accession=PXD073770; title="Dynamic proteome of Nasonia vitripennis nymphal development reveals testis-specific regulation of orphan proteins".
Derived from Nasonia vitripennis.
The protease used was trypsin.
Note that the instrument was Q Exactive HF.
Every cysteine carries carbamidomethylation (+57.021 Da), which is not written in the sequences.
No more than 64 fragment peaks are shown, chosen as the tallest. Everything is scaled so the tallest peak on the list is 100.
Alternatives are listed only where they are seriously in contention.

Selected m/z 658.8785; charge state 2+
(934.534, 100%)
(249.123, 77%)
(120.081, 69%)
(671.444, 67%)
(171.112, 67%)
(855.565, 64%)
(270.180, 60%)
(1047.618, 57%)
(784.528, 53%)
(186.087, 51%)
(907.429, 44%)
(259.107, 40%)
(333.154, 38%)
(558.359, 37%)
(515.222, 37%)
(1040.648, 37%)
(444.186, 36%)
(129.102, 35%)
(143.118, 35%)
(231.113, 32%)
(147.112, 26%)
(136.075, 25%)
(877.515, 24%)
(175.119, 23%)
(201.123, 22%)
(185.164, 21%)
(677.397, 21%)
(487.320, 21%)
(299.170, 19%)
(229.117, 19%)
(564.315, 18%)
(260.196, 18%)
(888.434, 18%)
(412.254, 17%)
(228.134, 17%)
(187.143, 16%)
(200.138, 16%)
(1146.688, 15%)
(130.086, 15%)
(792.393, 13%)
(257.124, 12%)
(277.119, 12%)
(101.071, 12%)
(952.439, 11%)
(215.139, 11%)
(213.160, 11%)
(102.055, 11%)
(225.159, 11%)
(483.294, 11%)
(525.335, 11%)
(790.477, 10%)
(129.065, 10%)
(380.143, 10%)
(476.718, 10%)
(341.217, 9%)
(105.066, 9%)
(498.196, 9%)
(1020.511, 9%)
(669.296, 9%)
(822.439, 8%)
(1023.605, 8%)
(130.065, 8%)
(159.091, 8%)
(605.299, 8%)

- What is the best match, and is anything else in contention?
  EFGQAILANILK (fairly high, 90%)

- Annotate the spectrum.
  147.112 y1 | 260.196 y2 | 487.320 y4 | 558.359 y5 | 671.444 y6 | 784.528 y7 | 855.565 y8 | 1040.648 y10 | 277.119 b2 | 129.102 y1-H2O | 130.086 y1-NH3 | 259.107 b2-H2O | 444.186 b4-H2O | 515.222 b5-H2O | 102.055 a1 | 249.123 a2 | 257.124 int GQA | 299.170 int LAN | 333.154 int FGQ | 341.217 int NIL | 412.254 int ILAN | 101.071 imm(Q) | 120.081 imm(F)